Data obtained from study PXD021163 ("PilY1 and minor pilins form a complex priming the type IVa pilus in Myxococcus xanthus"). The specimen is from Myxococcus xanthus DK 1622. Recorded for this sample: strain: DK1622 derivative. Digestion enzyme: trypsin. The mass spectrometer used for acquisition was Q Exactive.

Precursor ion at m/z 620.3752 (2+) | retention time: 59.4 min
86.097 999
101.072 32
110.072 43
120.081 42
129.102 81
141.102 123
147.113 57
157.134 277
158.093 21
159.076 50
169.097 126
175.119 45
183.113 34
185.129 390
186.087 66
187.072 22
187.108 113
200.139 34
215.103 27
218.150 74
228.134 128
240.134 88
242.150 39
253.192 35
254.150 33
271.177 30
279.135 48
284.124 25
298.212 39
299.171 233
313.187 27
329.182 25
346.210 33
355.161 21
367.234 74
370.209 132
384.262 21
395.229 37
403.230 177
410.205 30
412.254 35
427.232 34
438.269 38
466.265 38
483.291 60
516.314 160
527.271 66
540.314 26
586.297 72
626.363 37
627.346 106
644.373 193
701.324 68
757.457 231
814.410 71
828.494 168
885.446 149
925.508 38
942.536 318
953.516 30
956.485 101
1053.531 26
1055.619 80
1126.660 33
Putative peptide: LAINAIQLGQAK (99%)
PTMs: none; Molecular formula: C55H98N16O16; Calculated mass: 1238.7347 Da; Precursor mass error: +0.9 ppm; Bonds covered: 11 of 11; Protein match: Beta-ketoacyl synthase family protein (MXAN_5868, Q1D018); Residues: 287-298; Order not shown by the fragments: none
Peak labels: L/I immonium 86.097 | Q immonium 101.072 | y1-H2O 129.102 | y1 147.113 | a2 157.134 | int NA-CO 158.093 | b2 185.129 | int NA 186.087 | y2-H2O 200.139 | y2 218.150 | int IN 228.134 | int IQ 242.150 | b3 298.212 | int AIN 299.171 | int AIQ 313.187 | y3-NH3 329.182 | y3 346.210 | int AINA 370.209 | a4 384.262 | b4-NH3 395.229 | y4 403.230 | b4 412.254 | int NAIQ 427.232 | b5-NH3 466.265 | b5 483.291 | y5 516.314 | y6-NH3 627.346 | y6 644.373 | y7 757.457 | y8 828.494 | y9-NH3 925.508 | y9 942.536 | y10 1055.619 | y11 1126.660